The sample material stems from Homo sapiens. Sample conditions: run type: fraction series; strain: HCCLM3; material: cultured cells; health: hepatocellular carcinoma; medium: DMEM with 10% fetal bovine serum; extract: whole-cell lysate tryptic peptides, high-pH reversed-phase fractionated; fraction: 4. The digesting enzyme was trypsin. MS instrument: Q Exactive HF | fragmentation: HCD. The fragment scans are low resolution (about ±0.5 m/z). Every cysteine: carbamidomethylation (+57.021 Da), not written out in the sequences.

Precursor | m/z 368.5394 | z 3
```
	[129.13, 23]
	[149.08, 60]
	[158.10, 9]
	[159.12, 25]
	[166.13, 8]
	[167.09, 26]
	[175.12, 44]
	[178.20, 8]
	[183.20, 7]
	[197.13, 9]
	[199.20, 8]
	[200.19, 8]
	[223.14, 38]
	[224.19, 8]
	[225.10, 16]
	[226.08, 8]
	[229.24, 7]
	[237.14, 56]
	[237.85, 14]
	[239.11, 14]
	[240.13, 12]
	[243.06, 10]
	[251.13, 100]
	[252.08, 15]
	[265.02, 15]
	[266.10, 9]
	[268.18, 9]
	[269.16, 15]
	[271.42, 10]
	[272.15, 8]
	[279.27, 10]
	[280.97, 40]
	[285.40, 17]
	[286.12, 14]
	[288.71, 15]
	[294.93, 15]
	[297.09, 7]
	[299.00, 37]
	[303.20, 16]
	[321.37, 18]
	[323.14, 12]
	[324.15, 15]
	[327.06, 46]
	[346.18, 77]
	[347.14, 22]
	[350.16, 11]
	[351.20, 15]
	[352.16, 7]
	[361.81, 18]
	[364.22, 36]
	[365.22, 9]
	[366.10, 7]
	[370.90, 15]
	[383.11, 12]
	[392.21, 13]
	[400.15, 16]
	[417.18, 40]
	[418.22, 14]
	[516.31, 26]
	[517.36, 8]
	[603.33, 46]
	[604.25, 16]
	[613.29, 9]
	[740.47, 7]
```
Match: HLLHSVNQR
Reliability: 0.99
Elemental formula: C47H78N18O13
Calculated monoisotopic mass: 1102.5996 Da
Share of listed intensity explained: 41%
Cleavages seen: 6 of 8
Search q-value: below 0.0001
Organism: Homo sapiens
Measured neutral mass: 1102.596 Da
Order not fixed by the main ion series: H1-L3
Fragment matches:
  175.12 y(1)
  303.20 y(2)
  417.18 y(3)
  516.31 y(4)
  603.33 y(5)
  740.47 y(6)
  370.90 y(6)^2
  364.22 b(3)
  294.93 b(5)^2
  158.10 y(1)-NH3
  400.15 y(3)-NH3
  346.18 b(3)-H2O
  223.14 a(2)
  251.13 b(2) or b(4)^2
  365.22 b(3) isotope
  418.22 y(3) isotope
  517.36 y(4) isotope
  604.25 y(5) isotope